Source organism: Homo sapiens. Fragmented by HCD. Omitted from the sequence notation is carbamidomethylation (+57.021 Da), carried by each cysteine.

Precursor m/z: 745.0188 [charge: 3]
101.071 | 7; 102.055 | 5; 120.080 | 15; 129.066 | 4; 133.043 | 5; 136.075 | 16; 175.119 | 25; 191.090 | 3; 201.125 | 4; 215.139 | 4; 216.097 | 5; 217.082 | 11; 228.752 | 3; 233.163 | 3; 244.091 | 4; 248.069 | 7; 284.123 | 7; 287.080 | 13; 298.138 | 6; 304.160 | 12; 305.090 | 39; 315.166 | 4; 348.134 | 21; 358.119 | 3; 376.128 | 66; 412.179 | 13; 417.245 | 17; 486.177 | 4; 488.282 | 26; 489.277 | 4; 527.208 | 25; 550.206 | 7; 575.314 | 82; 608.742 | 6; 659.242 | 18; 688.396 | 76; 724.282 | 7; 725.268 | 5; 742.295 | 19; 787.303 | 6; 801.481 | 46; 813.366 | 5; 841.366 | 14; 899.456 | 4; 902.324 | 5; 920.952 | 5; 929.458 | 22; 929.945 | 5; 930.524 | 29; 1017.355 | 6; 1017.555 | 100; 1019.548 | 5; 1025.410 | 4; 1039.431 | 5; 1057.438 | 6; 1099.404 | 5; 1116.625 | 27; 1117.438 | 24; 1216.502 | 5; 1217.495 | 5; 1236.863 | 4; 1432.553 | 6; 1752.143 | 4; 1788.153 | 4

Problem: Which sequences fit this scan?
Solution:
- CSGAPGEQDSQVSEILSALER: 99%

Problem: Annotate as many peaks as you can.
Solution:
Imm-Q	101.07
Imm-E	102.06
internal-GA	129.07
a1+	133.04
y1+	175.12
internal-LS	201.13
internal-SQ	216.10
internal-SE	217.08
internal-QD	244.09
b2+	248.07
internal-PGE	284.12
b3-H2O+	287.08
y2+	304.16
b3+	305.09
internal-SQV	315.17
a4+	348.13
b4-H2O+	358.12
b4+	376.13
internal-PGEQ	412.18
y3+	417.25
y4+	488.28
internal-PGEQD	527.21
y5+	575.31
b7+	659.24
y6+	688.40
b8+	787.30
y7+	801.48
b9+	902.32
y17-NH3++	920.95
y17++	929.46
y8+	930.52
y9+	1017.56
b11-H2O+	1099.40
y10+	1116.63
b12+	1216.50
b12+ isotope	1217.50
b14+	1432.55

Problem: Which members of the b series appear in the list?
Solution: b2, b3, b4, b7, b8, b9, b12 and b14.

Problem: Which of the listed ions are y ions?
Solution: y1, y2, y3, y4, y5, y6, y7, y8, y9, y10 and y17.

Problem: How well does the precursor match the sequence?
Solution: Error in ppm: +0.8 (calculated m/z 745.0182).